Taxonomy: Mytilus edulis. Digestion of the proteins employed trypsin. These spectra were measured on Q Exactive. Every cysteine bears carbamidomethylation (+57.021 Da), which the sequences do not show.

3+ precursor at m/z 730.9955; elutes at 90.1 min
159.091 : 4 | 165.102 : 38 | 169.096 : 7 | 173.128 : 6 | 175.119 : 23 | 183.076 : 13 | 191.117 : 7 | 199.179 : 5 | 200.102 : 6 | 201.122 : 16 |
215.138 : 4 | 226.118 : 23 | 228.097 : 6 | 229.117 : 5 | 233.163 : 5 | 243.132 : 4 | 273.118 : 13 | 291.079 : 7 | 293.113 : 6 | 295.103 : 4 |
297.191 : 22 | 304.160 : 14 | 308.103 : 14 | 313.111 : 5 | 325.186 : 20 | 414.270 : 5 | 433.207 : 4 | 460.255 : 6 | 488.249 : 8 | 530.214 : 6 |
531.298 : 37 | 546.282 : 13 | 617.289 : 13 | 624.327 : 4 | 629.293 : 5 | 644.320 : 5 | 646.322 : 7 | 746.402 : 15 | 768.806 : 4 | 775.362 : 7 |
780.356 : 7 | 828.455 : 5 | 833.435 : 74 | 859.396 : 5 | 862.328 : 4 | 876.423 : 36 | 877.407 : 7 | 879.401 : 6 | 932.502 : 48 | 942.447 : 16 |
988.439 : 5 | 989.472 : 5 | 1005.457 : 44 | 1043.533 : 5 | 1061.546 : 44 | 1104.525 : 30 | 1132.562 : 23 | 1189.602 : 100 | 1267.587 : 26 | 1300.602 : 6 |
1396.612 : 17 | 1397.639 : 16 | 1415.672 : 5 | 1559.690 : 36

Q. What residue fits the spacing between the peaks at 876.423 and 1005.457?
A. Subtraction gives 129.034, which matches the residue mass of glutamate (E) (129.043).

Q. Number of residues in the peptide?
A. The peptide has 19 residues.

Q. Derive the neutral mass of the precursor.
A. 2189.965 Da, obtained as 3 × (m/z − 1.00728).

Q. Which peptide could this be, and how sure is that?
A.
1. FCPAGVYEYVETEDGNGKR	very strong, 99%

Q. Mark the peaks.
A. 175.119 -> y1, 226.118 -> PAG internal, 308.103 -> b2, 325.186 -> PAGV internal, 488.249 -> PAGVY internal, 531.298 -> y5, 617.289 -> PAGVYE internal, 629.293 -> y6-NH3, 646.322 -> y6, 775.362 -> y7, 780.356 -> y13++, 859.396 -> y8-NH3, 876.423 -> y8, 942.447 -> y17++, 988.439 -> y9-NH3, 1005.457 -> y9, 1104.525 -> y10, 1267.587 -> y11, 1396.612 -> y12, 1559.690 -> y13

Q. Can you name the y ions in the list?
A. y1, y5, y6, y7, y8, y9, y10, y11, y12, y13 and y17.

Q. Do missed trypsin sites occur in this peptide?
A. 1, on the C-terminal side of K18.

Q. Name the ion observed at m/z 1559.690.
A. m/z 1559.690 is assigned as y13, that is, the last 13 residues (YEYVETEDGNGKR), charge 1+.

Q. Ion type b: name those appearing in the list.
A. b2.